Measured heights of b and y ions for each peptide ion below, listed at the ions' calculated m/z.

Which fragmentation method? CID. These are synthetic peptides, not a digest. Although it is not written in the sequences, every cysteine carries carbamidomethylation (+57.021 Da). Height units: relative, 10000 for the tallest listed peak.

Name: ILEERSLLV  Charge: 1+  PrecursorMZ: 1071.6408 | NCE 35
356.218  200 <b3>
485.261  300 <b4>
587.388  3201 <y5>
641.362  2000 <b5>
716.430  10000 <y6>
728.394  900 <b6>
841.478  1100 <b7>
845.473  300 <y7>
954.562  4500 <b8>
958.557  300 <y8>

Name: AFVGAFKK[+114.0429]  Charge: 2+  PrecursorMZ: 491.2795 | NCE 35
219.113  5601 <b2>
261.156  1200 <y1>
304.182  100 <y4++>
318.181  2300 <b3>
375.203  2600 <b4>
382.227  5298 <y6++>
389.251  1000 <y2>
446.240  2100 <b5>
455.761  500 <y7++>
536.319  3799 <y3>
593.308  1100 <b6>
607.356  2000 <y4>
664.378  10000 <y5>
721.403  800 <b7>
763.446  6099 <y6>

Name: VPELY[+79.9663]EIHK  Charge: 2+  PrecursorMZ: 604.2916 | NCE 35
197.128  200 <b2>
326.171  300 <b3>
397.256  200 <y3>
439.255  300 <b4>
506.231  300 <y7++>
526.298  200 <y4>
531.239  300 <b8++>
554.757  10000 <y8++>
682.285  100 <b5>
769.328  800 <y5>
811.327  300 <b6>
882.412  900 <y6>
924.411  200 <b7>
1011.455  300 <y7>
1061.470  500 <b8>
1108.507  100 <y8>

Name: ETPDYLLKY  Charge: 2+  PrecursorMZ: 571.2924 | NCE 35
182.081  1700 <y1>
231.098  600 <b2>
310.176  3101 <y2>
407.721  500 <y6++>
423.260  2800 <y3>
456.247  10000 <y7++>
480.755  900 <b8++>
506.771  200 <y8++>
536.344  3201 <y4>
606.241  100 <b5>
699.408  700 <y5>
719.325  200 <b6>
814.435  5898 <y6>
832.409  800 <b7>
911.487  3799 <y7>
960.504  1200 <b8>